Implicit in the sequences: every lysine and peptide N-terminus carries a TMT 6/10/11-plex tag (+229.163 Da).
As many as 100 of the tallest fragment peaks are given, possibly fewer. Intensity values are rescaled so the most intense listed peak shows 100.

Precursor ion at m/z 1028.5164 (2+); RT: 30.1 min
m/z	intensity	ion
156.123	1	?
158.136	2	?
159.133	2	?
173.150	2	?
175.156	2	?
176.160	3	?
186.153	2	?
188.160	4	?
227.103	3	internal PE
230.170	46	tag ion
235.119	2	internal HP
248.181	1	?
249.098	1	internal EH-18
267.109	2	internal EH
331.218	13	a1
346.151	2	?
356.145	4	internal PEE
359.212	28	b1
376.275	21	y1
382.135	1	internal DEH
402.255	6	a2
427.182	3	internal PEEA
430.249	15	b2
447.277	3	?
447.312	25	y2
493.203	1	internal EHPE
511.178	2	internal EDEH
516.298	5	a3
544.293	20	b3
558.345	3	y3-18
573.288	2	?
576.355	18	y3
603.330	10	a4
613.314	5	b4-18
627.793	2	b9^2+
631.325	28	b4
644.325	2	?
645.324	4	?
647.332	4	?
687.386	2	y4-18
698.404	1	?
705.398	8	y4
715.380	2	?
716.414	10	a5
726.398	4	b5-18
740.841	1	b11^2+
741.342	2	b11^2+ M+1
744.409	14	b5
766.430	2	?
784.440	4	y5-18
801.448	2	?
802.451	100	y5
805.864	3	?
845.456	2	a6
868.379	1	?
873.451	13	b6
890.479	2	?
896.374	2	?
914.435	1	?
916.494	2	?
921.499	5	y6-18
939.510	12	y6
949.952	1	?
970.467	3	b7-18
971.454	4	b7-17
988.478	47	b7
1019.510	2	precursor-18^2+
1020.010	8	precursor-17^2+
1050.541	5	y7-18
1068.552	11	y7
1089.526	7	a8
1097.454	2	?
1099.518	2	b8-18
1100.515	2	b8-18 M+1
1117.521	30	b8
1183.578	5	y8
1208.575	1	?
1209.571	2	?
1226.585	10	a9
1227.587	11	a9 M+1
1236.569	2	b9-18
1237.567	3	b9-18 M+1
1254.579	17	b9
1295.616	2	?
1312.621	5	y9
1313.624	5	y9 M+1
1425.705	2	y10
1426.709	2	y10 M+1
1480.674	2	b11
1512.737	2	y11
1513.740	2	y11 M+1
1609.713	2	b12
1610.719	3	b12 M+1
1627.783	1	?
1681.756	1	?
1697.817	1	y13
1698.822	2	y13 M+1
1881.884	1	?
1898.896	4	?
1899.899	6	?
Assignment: EANSIEDEHPEEAK - 99%
Mods: only the fixed ones; Formula: C81[13C]8H140N20[15N]2O33; Calculated monoisotopic mass: 2055.0162 Da; Precursor error: +1.0 ppm; Explained intensity: 89%; Bonds covered: 13 of 13; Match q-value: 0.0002; Source protein: Spectrin beta chain (beta-Spec, Q00963); Species: Drosophila melanogaster; Observed mass: 2055.018 Da; Order taken from the database: none

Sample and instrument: Species: Drosophila melanogaster. The sample: run type: fraction series; strain: w1118; material: thorax (skeletal muscle), male; mixed conditions: age 1 week and 8 weeks; fraction: 12. Protease: trypsin. MS2 spectra: HCD, acquired on Orbitrap Fusion.